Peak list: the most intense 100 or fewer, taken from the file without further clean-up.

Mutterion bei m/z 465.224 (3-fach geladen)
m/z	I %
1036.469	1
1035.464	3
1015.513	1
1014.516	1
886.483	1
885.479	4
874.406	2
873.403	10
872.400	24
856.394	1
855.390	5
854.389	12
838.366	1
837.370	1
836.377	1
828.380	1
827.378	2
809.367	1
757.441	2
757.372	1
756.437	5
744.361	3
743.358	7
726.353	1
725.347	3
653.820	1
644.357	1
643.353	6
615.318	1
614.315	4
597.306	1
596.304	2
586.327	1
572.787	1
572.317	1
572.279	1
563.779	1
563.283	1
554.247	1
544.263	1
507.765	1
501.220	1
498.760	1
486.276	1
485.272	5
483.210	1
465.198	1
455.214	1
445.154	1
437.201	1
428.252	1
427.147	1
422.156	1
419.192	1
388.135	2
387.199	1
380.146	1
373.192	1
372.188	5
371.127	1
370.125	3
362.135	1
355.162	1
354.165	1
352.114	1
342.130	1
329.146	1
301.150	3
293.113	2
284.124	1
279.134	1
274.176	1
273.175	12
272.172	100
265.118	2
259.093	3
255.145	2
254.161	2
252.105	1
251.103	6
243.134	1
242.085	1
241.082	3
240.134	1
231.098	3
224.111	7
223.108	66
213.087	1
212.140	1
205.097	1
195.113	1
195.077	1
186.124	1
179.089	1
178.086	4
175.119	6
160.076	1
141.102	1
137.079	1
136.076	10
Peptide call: SYEEELAK[Carbamidomethyl]DPR (confidence 55%) / SYEEELAKD[Carbamidomethyl]PR (confidence 20%)
Neutral mass: 1392.650 Da
Peak identities under the best match: 136.08 immonium Y; 137.08 immonium Y M+1; 175.12 y1; 213.09 int. DP; 223.11 a2; 224.11 a2 M+1; 231.10 int. EE-CO; 241.08 int. EE-H2O; 242.09 int. EE-H2O M+1; 243.13 int. EL; 251.10 b2; 252.11 b2 M+1; 254.16 y2-H2O; 255.15 y2-NH3; 259.09 int. EE; 265.12 int. YE-CO; 272.17 y2; 273.18 y2 M+1; 274.18 y2 M+2; 293.11 int. YE; 301.15 int. K[Carbamidomethyl]D; 362.14 b3-H2O; 370.13 int. EEE-H2O; 371.13 int. EEE-H2O M+1; 372.19 int. AK[Carbamidomethyl]D; 373.19 int. AK[Carbamidomethyl]D M+1; 380.15 b3; 387.20 y3; 388.14 int. EEE; 422.16 int. YEE; 485.27 int. LAK[Carbamidomethyl]D; 486.28 int. LAK[Carbamidomethyl]D M+1; 498.76 y8-H2O^2; 501.22 int. EEEL; 507.77 y8^2; 563.28 y9-H2O^2; 572.32 y4; 643.35 y5; 644.36 y5 M+1; 653.82 y10^2; 756.44 y6; 757.44 y6 M+1; 885.48 y7; 886.48 y7 M+1; 1014.52 y8; 1015.51 y8 M+1

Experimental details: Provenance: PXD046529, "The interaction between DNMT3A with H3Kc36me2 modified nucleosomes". organism=Homo sapiens. The enzyme used for digestion was trypsin. Acquisition instrument: Orbitrap Fusion Lumos.